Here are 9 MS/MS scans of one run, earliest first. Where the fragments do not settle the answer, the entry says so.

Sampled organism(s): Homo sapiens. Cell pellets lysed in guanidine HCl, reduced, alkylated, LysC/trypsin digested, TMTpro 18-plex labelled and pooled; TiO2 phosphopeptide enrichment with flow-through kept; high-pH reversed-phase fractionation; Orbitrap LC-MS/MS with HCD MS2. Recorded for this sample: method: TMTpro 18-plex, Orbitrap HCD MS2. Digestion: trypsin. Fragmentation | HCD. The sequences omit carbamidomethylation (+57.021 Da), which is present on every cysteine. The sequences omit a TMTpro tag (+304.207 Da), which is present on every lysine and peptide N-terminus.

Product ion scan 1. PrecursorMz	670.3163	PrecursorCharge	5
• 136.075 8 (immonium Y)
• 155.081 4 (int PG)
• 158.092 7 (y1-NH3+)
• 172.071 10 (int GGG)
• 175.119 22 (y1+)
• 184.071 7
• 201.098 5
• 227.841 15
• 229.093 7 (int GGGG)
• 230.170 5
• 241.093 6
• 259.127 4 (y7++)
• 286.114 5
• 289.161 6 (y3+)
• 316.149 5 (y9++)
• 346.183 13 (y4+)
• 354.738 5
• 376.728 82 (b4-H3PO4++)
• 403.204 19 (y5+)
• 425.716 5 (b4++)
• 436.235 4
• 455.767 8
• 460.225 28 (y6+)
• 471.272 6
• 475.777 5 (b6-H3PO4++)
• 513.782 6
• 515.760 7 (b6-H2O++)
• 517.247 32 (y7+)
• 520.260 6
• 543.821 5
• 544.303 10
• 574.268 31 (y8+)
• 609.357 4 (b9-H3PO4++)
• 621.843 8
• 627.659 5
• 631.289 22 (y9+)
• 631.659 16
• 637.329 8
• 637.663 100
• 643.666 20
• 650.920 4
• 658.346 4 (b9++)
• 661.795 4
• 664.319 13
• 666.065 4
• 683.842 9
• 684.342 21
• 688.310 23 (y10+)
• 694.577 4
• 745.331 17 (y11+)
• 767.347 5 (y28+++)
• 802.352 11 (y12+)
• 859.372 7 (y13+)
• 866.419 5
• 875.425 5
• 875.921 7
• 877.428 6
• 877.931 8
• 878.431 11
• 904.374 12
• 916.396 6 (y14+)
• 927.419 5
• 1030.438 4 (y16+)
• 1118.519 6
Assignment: RAHT(ph)PTPGIYM(ox)GRPTHSGGGGGGGGGGGGGGGGR
Probability correct: 95%
Elemental formula: C127[13C]7H213N48[15N]2O47PS | Precursor error: +0.1 ppm | Source protein: Transformer-2 protein homolog alpha (TRA2A, Q13595) | Protein positions: 199-232 | Measured neutral mass: 3346.545 Da

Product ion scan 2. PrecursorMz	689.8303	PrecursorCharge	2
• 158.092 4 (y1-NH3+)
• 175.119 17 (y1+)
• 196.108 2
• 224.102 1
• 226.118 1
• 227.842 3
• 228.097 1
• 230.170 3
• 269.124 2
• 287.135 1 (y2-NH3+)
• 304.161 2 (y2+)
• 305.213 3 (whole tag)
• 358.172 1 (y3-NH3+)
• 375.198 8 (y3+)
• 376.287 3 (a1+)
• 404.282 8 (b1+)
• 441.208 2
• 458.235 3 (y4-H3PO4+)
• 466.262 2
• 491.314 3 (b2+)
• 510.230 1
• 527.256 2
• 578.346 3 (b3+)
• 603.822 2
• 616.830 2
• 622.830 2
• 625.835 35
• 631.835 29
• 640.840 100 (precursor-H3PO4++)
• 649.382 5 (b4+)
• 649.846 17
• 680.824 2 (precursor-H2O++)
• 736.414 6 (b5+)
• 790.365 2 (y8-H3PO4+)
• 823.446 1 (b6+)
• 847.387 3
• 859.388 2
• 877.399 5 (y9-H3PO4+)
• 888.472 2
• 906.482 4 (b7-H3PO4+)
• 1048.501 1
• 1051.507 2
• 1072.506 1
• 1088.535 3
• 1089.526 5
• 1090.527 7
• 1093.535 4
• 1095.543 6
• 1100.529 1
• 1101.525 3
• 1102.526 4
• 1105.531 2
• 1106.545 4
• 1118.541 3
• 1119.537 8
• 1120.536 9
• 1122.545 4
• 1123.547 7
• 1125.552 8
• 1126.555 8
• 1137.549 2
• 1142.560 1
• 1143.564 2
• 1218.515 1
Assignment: VSSASST(ph)AER
Probability correct: 95%
Elemental formula: C46[13C]7H93N14[15N]2O24P | Precursor error: -0.1 ppm | Source protein: Afadin (AFDN, P55196) | Protein positions: 560-569 | Measured neutral mass: 1377.646 Da

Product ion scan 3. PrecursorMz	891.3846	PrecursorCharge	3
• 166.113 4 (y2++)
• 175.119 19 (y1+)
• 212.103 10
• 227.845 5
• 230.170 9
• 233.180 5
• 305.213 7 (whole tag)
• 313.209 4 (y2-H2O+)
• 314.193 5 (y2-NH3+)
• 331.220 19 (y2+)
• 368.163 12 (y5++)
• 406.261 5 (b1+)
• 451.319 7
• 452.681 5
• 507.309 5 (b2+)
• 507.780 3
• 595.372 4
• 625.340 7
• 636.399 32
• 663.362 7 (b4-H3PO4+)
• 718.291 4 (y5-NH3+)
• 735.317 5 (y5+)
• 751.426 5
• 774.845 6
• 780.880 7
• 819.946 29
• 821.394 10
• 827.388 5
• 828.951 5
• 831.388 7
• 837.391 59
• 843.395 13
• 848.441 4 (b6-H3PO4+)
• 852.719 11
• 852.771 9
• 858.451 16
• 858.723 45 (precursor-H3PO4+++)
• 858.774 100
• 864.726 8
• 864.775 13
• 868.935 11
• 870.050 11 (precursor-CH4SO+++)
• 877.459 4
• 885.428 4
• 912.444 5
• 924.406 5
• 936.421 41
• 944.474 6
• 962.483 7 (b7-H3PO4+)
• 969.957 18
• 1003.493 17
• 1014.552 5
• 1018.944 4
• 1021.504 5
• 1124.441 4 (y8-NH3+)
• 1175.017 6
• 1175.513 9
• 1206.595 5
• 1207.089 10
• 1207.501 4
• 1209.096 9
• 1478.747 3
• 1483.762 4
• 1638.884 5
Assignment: TTS(ph)SANNPNLM(ox)YQDECDRR
Probability correct: 45%
Not ruled out: TTSS(ph)ANNPNLM(ox)YQDECDRR (confidence 40%)
The peaks do not settle the modification site.
Source protein: Probable ATP-dependent RNA helicase DDX17 (DDX17, Q92841) | Protein positions: 569-587 | Measured neutral mass: 2671.132 Da

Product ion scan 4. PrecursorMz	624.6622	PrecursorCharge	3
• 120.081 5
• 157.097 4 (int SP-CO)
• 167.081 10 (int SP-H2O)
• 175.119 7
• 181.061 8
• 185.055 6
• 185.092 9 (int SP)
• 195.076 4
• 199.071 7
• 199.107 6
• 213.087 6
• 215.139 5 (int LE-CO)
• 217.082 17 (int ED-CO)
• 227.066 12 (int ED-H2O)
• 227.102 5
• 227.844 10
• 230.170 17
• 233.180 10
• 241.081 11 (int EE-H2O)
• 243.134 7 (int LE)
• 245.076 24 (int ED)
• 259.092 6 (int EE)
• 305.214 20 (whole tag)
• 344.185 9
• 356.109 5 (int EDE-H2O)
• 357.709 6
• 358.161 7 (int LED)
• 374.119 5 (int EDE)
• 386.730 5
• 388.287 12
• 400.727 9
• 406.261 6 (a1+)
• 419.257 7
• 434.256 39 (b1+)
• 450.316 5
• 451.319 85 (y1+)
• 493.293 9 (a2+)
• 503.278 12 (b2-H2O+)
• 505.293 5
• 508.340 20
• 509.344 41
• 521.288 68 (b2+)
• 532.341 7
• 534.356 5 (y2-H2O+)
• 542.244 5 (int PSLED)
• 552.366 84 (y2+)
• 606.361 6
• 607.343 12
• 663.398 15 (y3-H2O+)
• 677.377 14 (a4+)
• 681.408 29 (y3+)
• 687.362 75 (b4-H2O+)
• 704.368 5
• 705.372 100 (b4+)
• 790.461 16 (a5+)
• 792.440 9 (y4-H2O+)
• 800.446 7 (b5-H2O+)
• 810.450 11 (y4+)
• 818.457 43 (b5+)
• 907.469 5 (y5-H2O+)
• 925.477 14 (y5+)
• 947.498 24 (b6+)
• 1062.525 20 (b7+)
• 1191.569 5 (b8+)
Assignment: ESPSLEDEETK
Probability correct: 99%
Elemental formula: C67[13C]14H132N14[15N]4O31 | Precursor error: -0.5 ppm | Source protein: Remodeling and spacing factor 1 (RSF1, Q96T23) | Protein positions: 226-236 | Measured neutral mass: 1870.965 Da

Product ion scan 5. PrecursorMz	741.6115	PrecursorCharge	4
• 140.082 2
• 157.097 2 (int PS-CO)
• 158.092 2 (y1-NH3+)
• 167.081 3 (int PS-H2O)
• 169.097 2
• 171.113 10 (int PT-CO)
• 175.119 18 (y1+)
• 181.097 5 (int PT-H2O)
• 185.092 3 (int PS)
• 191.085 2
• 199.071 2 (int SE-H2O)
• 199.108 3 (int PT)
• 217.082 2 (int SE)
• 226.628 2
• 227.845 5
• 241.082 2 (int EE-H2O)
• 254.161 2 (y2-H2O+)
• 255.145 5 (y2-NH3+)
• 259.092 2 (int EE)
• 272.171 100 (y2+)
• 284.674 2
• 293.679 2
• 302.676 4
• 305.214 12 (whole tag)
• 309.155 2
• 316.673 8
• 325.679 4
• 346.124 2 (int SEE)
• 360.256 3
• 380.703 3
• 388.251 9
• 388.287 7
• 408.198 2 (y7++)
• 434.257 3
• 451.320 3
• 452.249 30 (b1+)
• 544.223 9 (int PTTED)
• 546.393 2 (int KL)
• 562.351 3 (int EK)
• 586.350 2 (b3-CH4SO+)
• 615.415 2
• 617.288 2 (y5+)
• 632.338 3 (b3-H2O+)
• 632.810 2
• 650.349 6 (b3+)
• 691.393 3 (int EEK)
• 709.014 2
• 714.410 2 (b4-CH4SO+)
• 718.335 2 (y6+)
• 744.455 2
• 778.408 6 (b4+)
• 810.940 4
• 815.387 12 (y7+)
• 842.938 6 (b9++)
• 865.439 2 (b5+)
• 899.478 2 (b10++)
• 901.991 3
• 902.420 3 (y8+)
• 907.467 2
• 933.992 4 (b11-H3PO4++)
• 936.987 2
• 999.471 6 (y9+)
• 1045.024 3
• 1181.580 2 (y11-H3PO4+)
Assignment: M(ox)PTQSEEEKLS(ph)PSPTTEDPR
Probability correct: 99%
Elemental formula: C109[13C]14H202N27[15N]4O48PS | Precursor error: +1.4 ppm | Source protein: Metastasis-associated protein MTA3 (MTA3, Q9BTC8) | Protein positions: 418-437 | Measured neutral mass: 2962.417 Da

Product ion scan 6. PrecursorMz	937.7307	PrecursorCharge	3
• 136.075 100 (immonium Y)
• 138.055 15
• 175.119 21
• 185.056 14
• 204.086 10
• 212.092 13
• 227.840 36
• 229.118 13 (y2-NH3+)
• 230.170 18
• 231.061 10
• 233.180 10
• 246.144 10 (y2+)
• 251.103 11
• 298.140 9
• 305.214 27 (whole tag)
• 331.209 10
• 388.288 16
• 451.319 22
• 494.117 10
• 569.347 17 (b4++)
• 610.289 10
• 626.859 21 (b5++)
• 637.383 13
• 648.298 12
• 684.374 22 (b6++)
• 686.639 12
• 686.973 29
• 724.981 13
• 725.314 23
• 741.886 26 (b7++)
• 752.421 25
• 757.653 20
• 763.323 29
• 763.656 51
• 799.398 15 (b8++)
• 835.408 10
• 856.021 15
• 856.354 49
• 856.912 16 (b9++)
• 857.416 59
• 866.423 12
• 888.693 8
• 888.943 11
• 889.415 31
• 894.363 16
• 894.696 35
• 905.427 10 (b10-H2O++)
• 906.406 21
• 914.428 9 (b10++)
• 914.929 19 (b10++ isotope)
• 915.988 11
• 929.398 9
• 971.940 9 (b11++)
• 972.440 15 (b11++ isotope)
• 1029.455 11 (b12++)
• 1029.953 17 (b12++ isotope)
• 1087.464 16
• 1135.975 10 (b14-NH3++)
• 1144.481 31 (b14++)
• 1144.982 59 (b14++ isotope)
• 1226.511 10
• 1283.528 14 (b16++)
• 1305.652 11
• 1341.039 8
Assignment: KREDDDDDDDDDDDYDNL
Probability correct: 99%
Elemental formula: C100[13C]14H169N25[15N]4O53 | Precursor error: -2.4 ppm | Source protein: Transcription initiation factor TFIID subunit 9 (TAF9, Q16594) | Protein positions: 247-264 | Measured neutral mass: 2810.170 Da

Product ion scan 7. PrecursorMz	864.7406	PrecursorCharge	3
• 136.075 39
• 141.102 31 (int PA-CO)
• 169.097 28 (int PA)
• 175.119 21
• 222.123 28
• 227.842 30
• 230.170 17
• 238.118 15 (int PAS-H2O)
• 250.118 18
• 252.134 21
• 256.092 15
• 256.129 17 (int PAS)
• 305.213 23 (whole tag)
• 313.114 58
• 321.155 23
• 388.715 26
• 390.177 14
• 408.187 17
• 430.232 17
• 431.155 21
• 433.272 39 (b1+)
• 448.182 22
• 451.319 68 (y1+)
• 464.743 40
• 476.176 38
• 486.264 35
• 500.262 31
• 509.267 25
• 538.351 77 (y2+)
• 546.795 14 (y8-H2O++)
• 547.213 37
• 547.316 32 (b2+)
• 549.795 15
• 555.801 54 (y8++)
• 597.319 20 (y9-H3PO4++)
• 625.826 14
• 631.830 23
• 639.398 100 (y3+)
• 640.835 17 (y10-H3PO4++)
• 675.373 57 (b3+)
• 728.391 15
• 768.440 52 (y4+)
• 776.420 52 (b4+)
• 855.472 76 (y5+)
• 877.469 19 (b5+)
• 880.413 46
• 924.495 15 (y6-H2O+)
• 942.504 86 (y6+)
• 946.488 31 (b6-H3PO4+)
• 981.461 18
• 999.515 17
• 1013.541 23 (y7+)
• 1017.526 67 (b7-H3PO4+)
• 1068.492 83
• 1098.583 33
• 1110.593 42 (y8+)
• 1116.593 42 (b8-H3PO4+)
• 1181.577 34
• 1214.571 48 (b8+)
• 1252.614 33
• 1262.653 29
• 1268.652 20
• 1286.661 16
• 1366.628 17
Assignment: QNQTTS(ph)AVST(ph)PASSETSK
Probability correct: 85%
Not ruled out: QNQTT(ph)SAVST(ph)PASSETSK (confidence 15%)
The peaks do not settle the modification site.
Elemental formula: C88[13C]14H174N24[15N]4O45P2 | Precursor error: -0.6 ppm | Source protein: E3 SUMO-protein ligase RanBP2 (RANBP2, P49792) | Measured neutral mass: 2591.200 Da

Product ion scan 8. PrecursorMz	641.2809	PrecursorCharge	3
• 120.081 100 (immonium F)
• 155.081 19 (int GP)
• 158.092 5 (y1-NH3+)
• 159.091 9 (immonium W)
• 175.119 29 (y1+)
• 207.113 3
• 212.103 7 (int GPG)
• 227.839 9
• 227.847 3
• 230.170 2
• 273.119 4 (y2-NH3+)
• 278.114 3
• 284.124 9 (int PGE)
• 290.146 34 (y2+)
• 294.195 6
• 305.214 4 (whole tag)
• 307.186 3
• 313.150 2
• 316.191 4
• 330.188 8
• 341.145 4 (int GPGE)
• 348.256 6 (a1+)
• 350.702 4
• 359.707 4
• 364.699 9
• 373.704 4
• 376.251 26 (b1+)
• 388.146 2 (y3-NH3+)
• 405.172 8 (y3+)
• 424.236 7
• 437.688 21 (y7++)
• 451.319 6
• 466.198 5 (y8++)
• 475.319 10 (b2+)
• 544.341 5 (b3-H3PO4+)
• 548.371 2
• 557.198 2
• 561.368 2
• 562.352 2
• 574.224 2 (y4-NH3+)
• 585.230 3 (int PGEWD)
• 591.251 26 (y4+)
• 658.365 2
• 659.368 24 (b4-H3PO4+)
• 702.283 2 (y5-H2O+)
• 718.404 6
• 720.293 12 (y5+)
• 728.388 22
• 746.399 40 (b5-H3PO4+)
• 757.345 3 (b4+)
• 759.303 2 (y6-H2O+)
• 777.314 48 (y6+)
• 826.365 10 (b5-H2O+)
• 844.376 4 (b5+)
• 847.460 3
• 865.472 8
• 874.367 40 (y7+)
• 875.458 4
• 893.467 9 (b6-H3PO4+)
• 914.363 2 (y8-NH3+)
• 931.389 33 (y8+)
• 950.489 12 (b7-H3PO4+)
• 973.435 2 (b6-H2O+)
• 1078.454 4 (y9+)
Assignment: AVS(ph)DSFGPGEWDDR
Probability correct: 99%
Elemental formula: C74[13C]7H118N19[15N]2O31P | Precursor error: -0.4 ppm | Source protein: Protein lifeguard 3 (TMBIM1, Q969X1) | Protein positions: 79-92 | Measured neutral mass: 1920.821 Da

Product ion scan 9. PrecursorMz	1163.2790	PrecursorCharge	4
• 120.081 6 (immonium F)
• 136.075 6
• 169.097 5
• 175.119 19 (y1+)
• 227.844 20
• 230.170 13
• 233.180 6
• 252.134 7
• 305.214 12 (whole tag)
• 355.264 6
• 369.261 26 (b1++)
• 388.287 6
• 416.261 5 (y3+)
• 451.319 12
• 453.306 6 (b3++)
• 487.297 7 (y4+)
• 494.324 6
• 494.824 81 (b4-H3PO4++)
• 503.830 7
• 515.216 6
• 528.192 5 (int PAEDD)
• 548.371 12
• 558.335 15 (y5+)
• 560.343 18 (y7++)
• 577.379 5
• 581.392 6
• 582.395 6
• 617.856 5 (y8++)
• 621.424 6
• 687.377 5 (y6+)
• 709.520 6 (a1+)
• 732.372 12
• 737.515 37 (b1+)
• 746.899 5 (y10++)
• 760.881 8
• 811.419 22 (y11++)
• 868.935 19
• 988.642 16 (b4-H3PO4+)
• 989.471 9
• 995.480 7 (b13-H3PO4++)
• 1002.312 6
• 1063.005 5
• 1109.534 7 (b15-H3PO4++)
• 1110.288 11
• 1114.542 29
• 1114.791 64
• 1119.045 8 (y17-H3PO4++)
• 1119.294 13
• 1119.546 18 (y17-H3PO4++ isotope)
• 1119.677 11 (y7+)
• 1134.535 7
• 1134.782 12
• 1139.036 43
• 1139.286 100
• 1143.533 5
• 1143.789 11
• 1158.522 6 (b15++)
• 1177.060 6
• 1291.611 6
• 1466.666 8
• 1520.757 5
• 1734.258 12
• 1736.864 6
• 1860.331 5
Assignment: KPAT(ph)PAEDDEDDDIDLFGS(ph)DNEEEDKEAAQLR
Probability correct: 85%
Elemental formula: C171[13C]21H302N42[15N]6O80P2 | Precursor error: -3.7 ppm | Source protein: Elongation factor 1-delta (EEF1D, P29692) | Protein positions: 144-175 | Measured neutral mass: 4649.087 Da